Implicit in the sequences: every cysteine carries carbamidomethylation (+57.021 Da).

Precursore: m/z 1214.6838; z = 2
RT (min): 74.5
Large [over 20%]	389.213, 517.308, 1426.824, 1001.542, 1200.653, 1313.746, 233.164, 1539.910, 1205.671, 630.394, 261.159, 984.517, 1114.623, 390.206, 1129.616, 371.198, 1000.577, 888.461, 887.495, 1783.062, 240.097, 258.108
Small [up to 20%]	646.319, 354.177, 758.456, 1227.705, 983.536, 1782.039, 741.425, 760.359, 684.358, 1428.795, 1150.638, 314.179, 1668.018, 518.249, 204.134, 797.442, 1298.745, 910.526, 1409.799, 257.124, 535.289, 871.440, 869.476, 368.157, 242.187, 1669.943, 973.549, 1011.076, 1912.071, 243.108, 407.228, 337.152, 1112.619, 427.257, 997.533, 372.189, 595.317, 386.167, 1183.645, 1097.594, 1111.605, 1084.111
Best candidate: FLEQQNKILLAELEQLKGQGK via the M+1 peak
How sure: 90%
PTMs: none
Monoisotopic mass: 2426.3533 Da
Precursor neutral mass: 2427.353 Da (M+1 peak)
Order not fixed by the main ion series: F1-L2, G18-Q19, G20-K21
Assigned peaks: 204.134 [y_2], 233.164 [a_2], 240.097 [int. EQ-H2O], 242.187 [int. KI], 243.108 [int. QN], 257.124 [int. QQ], 258.108 [int. EQ], 261.159 [b_2], 314.179 [y_3-H2O], 368.157 [int. EQQ-H2O], 372.189 [b_3-H2O], 386.167 [int. EQQ], 389.213 [y_4], 390.206 [b_3], 427.257 [int. LLAE], 517.308 [y_5], 630.394 [y_6], 646.319 [b_5], 741.425 [y_7-NH3], 758.456 [y_7], 760.359 [b_6], 869.476 [y_8-H2O], 871.440 [b_7-NH3], 887.495 [y_8], 888.461 [b_7], 973.549 [a_8], 983.536 [b_8-H2O], 984.517 [b_8-NH3], 1000.577 [y_9], 1001.542 [b_8], 1011.076 [b_17-H2O^2+], 1084.111 [y_19^2+], 1097.594 [b_9-NH3], 1111.605 [y_10-H2O], 1112.619 [b_19^2+], 1114.623 [b_9], 1129.616 [y_10], 1183.645 [y_11-NH3], 1200.653 [y_11], 1205.671 [precursor-NH3^2+], 1227.705 [b_10], 1298.745 [b_11], 1313.746 [y_12], 1426.824 [y_13], 1539.910 [y_14], 1668.018 [y_15], 1782.039 [y_16]

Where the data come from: The sample is from Homo sapiens. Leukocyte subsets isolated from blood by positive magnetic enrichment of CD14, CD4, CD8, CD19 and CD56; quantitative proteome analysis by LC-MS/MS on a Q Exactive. The sample: clinical group: rheumatoid arthritis; material: CD14+ monocytes; method: LC-MS/MS Q Exactive. Enzyme: trypsin. Dissociation method: HCD.